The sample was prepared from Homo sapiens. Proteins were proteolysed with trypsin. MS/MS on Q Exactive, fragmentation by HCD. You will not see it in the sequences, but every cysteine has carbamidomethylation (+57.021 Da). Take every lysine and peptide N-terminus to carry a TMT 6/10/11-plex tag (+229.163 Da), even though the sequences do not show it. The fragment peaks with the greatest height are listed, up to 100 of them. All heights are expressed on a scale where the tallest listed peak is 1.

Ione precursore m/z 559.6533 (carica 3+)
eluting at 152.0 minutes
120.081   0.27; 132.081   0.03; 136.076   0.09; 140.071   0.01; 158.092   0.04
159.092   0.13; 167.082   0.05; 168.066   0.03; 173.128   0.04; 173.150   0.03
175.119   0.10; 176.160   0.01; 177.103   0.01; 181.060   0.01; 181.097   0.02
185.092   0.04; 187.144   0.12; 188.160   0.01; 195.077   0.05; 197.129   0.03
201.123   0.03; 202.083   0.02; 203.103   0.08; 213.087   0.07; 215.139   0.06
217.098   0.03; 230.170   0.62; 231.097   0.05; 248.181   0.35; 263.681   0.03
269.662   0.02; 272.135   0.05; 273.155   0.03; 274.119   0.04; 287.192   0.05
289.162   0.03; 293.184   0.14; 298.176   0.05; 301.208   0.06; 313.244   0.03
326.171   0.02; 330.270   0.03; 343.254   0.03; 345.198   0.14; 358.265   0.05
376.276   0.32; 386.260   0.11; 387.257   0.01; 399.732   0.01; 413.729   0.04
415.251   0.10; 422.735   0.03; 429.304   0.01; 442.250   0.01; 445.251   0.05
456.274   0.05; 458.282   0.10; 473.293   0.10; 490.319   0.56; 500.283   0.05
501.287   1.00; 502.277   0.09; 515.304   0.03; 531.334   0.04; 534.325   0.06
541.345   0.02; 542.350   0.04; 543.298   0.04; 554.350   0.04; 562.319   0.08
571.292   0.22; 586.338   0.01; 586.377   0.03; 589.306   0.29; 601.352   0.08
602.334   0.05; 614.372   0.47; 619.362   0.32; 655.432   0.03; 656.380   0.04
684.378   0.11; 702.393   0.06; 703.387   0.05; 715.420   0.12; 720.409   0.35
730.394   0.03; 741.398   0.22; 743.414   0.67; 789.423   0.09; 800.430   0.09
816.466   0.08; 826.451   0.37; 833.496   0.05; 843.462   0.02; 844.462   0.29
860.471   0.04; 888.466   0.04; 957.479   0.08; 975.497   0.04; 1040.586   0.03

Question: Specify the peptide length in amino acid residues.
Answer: 11 amino acid residues.

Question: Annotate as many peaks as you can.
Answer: 187.14 [int. TL-CO], 197.13 [int. TL-H2O], 203.10 [int. ET-CO], 213.09 [int. ET-H2O], 215.14 [int. TL], 230.17 [whole tag], 231.10 [int. ET], 287.19 [b1], 358.27 [a2], 376.28 [y1], 386.26 [b2], 473.29 [a3], 490.32 [y2], 501.29 [b3], 586.38 [a4], 601.35 [y3-H2O], 602.33 [y3-NH3], 614.37 [b4], 619.36 [y3], 702.39 [y4-H2O], 703.39 [y4-NH3], 715.42 [a5], 720.41 [y4], 743.41 [b5], 816.47 [y5-NH3], 826.45 [b6-H2O], 833.50 [y5], 844.46 [b6], 1040.59 [b8-H2O]

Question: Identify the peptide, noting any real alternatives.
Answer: GVDLETLTENK, probability 99%

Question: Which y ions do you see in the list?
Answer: y1, y2, y3, y4 and y5.